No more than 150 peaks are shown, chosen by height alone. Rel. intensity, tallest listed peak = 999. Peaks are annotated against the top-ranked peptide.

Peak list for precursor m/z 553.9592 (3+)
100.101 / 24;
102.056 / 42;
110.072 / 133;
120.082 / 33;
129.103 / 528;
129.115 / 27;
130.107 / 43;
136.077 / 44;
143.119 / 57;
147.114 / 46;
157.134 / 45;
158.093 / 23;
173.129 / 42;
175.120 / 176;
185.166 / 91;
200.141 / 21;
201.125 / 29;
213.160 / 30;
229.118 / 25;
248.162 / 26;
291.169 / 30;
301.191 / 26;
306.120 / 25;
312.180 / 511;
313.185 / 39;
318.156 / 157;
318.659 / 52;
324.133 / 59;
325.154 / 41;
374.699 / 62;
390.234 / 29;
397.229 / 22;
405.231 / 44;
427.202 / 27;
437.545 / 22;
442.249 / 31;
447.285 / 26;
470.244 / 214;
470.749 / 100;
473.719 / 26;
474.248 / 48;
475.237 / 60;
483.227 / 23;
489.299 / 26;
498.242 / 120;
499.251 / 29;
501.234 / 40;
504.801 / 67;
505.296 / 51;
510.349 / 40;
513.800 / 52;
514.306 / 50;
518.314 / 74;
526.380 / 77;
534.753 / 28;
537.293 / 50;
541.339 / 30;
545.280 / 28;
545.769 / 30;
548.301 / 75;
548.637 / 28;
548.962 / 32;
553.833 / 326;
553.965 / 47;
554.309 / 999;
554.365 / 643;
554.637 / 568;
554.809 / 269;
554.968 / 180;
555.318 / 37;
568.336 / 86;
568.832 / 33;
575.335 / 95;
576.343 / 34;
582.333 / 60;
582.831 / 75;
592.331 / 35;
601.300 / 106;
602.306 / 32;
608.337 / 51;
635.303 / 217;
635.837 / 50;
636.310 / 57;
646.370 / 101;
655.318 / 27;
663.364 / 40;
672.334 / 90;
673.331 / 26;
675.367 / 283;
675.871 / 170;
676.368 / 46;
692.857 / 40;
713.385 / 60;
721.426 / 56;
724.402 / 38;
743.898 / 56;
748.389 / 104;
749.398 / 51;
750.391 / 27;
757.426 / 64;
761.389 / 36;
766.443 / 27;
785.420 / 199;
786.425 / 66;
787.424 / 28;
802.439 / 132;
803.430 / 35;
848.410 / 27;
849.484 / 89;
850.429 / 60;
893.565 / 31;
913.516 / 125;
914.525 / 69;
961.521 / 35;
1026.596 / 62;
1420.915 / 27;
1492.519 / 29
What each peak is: 175.120 y1 +R, 405.231 y3 +VM, 518.314 y4 +I, 575.335 y5 +G, 646.370 y6 +A, 850.429 y8 +GM(ox), 474.248 y9++ +P, 213.160 b2 +VI, 713.385 b6, 158.093 y1-NH3, 442.249 y9-CH4SO++, 534.753 b10-NH3++, 185.166 a2, 102.056 Imm-E, 129.115 Imm-R, 576.343 y5 iso1
Peptide candidates:
1) VIKENEPGM(ox)AGIVMR [good]
Modifications: oxidation on M9
Precursor mass error: +4.4 ppm
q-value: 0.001
Source protein: Family 1 extracellular solute-binding protein (DEACI_1562, A0A8S0W7L6)
Order taken from the database: V1-I2, K3-E6, G8-M9, V13-M14
Probable co-eluting peptide: SLREDALKLHADHR, 3+, precursor 554.30. Ions: 201.125 b2, 312.180 y2, 498.242 y4, 601.300 b5, 635.303 y5, 672.334 b6, 748.389 y6, 785.420 b7, 913.516 b8, 1026.596 b9

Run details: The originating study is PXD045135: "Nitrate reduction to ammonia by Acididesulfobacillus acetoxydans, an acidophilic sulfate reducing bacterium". The sample was taken from Acididesulfobacillus acetoxydans. Recorded for this sample: strain: DSM 29876; material: cells; medium: anoxic basal medium with glycerol and yeast extract; time: mid-exponential phase; treatment: nitrate as electron acceptor (20 mM nitrate). Proteins were subjected to digestion with trypsin. Data were collected with HCD fragmentation on Orbitrap Exploris 480.